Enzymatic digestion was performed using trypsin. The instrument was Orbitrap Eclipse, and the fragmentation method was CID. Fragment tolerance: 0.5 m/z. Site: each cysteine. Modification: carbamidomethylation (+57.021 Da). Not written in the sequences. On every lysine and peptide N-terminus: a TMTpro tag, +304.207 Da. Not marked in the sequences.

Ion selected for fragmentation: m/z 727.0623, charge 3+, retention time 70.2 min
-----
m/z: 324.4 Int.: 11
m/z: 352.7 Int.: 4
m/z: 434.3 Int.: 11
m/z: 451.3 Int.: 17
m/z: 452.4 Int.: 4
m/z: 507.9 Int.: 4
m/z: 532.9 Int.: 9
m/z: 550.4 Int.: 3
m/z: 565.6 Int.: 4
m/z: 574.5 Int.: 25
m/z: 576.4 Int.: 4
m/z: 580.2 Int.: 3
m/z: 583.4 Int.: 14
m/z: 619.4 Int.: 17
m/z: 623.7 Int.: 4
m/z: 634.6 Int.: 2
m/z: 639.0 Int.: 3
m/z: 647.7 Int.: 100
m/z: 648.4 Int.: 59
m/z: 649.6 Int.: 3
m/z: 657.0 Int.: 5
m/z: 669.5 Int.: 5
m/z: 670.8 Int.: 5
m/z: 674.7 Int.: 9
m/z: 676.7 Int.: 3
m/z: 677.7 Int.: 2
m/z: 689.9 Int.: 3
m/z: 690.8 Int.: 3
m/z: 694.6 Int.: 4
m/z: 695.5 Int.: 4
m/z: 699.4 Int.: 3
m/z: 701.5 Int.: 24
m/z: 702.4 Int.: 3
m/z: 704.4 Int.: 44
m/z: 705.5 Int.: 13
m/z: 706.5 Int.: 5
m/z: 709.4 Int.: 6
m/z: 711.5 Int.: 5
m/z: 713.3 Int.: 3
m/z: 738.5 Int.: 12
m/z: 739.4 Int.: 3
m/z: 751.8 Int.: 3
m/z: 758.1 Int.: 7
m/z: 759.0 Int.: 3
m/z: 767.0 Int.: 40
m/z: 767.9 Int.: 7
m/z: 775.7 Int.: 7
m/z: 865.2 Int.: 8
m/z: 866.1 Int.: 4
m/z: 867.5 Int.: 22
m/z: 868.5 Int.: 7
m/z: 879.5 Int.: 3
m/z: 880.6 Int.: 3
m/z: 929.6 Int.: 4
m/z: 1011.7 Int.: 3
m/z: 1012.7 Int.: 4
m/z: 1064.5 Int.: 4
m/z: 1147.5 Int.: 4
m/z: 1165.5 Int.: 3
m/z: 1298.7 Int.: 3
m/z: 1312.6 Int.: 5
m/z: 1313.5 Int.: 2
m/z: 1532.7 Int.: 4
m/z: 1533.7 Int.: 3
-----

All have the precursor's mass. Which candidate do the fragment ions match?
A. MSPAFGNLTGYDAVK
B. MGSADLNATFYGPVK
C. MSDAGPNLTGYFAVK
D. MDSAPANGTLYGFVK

Option B. Count of matched b and y ions: 2 for A, 15 for B, 3 for C and 3 for D.

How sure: 99%
Fragment annotation:
- y3^2+, 324.4
- y4^2+, 352.7
- y1-17 or y5^2+, 434.3
- y1, 451.3
- y1 isotope, 452.4
- y6^2+, 507.9
- b8^2+, 532.9
- y2, 550.4
- b9-18^2+, 574.5
- b3, 580.2
- b9^2+, 583.4
- y3, 647.7
- b10^2+, 657.0
- y4, 704.4
- y4 isotope, 705.5
- b11^2+, 738.5
- b12^2+, 767.0
- b14^2+, 865.2
- y5, 867.5
- y5 isotope, 868.5
- b6, 879.5
- b8, 1064.5
- b9, 1165.5
- b10, 1312.6
- b10 isotope, 1313.5
- b12, 1532.7
- b12 isotope, 1533.7